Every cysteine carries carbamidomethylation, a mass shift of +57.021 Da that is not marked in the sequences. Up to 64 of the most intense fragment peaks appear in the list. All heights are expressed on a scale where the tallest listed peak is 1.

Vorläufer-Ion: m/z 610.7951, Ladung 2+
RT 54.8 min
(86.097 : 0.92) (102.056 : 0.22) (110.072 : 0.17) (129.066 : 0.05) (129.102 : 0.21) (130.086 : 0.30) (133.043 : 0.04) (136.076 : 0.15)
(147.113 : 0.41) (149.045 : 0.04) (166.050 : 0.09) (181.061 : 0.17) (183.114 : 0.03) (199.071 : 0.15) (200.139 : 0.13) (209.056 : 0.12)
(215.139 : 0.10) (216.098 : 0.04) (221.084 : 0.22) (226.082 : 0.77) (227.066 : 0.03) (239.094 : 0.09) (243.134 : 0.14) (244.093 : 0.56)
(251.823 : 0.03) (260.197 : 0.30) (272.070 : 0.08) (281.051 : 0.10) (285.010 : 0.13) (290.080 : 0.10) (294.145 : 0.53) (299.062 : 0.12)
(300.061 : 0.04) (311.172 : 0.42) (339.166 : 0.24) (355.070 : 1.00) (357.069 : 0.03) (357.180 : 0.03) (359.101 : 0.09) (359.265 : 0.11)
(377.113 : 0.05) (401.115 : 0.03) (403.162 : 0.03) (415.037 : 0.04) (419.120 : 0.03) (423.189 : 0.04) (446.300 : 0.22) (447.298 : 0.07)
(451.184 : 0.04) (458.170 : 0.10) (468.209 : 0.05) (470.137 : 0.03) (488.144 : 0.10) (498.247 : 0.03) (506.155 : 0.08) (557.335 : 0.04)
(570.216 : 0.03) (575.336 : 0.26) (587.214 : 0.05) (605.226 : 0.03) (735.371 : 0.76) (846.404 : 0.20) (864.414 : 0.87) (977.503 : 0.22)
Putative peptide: ENIECESVLK (confidence 99%)
Molecular formula: C50H85N13O20S
Calculated monoisotopic mass: 1219.5755 Da
Backbone bonds with an ion: 8 of 9
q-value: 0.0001
Organism: Helicobacter pylori
Neutral mass: 1219.576 Da
Stretches of unproven order: E1-N2
Annotated peaks:
86.097  immonium L/I
864.414  y7
226.082  b2-H2O
735.371  y6
244.093  b2
147.113  y1
130.086  y1-NH3
260.197  y2
575.336  y5
339.166  b3-H2O
977.503  y8
102.056  a1
446.300  y4
129.102  y1-H2O
846.404  y7-H2O
243.134  IE internal
359.265  y3
215.139  IE-CO internal
290.080  EC internal
359.101  CES-H2O internal
272.070  EC-H2O internal
506.155  ECES internal
377.113  CES internal
468.209  b4-H2O
133.043  immonium C(cam)
557.335  y5-H2O
216.098  a2
357.180  b3
227.066  b2-NH3
403.162  IEC internal

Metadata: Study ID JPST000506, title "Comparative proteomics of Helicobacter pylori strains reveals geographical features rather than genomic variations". Sample details: organism: Helicobacter pylori. Protease used: trypsin.